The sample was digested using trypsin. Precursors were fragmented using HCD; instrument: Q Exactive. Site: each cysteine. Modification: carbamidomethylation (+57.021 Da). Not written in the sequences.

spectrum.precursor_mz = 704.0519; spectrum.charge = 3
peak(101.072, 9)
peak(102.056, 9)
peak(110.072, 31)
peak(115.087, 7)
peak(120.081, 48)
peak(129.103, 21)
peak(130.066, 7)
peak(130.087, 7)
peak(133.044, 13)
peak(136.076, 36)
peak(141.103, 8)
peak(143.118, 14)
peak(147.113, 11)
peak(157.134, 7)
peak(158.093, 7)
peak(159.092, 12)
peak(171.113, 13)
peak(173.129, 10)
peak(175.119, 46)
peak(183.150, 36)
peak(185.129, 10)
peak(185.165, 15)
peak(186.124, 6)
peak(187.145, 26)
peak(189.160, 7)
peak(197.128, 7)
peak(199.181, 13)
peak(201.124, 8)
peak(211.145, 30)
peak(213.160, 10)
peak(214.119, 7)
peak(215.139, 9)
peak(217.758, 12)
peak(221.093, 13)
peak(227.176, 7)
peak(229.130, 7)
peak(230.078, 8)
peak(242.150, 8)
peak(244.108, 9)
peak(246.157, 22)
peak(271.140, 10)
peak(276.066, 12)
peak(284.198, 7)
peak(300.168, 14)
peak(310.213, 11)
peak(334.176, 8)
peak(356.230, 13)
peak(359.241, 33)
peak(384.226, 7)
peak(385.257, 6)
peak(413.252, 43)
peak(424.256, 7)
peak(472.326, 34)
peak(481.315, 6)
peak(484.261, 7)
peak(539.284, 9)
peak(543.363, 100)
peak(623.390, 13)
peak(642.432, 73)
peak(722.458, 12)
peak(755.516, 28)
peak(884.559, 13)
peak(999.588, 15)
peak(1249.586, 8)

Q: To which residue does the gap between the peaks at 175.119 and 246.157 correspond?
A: Measured gap 71.038 versus residue mass 71.037: a match to alanine (A).

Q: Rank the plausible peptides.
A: {"GK(+114.04)LPIVNDCDELVAIIAR": 0.99}

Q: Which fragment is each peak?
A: y1 175.119; y2 246.157; y3 359.241; y4 472.326; y5 543.363; y6 642.432; y7 755.516; y8 884.559; y9 999.588; b2 300.168; b3 413.252; b5 623.390; b6 722.458; y1-NH3 158.093; y2-NH3 229.130; a3 385.257; int VA-CO 143.118; int AI-CO 157.134; int VA 171.113; int LP-CO 183.150; int AI 185.129; int IV-CO 185.165; int VN-CO 186.124; int II-CO 199.181; int LP 211.145; int IV 213.160; int VN 214.119; int II 227.176; int ND 230.078; int DC 276.066; int LVA 284.198; int PIV 310.213; int K(+114.04)L 356.230; int PIVN 424.256; int PIVND 539.284; imm. E 102.056; imm. C(cam) 133.044

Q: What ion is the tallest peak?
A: m/z 543.363 = y5; the last 5 residues (AIIAR), charge 1+.

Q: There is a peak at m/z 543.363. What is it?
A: It is y5 at m/z 543.363: the last 5 residues (AIIAR), charge 1+.

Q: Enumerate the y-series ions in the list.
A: y1, y2, y3, y4, y5, y6, y7, y8 and y9.

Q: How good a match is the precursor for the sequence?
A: Against the calculated m/z of 704.0490, the error is +4.1 ppm.